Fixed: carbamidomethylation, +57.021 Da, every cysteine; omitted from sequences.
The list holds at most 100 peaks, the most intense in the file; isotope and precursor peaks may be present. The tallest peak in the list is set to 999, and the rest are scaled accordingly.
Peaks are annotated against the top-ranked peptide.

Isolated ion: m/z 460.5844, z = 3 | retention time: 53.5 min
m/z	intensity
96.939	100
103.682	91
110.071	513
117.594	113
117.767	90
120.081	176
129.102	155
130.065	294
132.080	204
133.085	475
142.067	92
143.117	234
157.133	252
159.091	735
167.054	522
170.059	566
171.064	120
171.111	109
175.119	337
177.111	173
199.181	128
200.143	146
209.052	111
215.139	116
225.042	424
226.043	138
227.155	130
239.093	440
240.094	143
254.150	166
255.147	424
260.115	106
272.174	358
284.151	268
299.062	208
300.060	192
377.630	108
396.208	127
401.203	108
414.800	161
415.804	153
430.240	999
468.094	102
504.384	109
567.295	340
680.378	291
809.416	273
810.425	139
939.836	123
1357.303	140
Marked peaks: 430.240: y(4) | 159.091: imm(W) | 110.071: imm(H) | 272.174: a(2) | 567.295: y(5) | 175.119: y(1) | 680.378: y(6) | 809.416: y(7) | 284.151: y(5)^2 | 810.425: y(7) 13C | 396.208: y(7)-18^2 | 401.203: internal TGIE
Call: WLTGIEIHPSAR
Certainty: 90%
Modifications: none
Formula: C63H98N18O17
Calculated monoisotopic mass: 1378.7357 Da
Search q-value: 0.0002
Source protein: Serine acetyltransferase (cysE, A0A0K2GG70)
Organism: Nitrospira moscoviensis
Stretches of unproven order: W1-I5, P9-A11

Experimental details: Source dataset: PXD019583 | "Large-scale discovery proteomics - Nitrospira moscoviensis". Sample species: Nitrospira moscoviensis. The sample: run type: fraction series; strain: M-1; genome: NZ_CP011801.1; material: cells; medium: NOB mineral salts medium with nitrite; setting: membrane bioreactor, steady state; extract: soluble protein fraction, high pH reversed-phase fractionated; fraction: high pH fraction 7. Protease used: trypsin. The measurements were made on Q Exactive.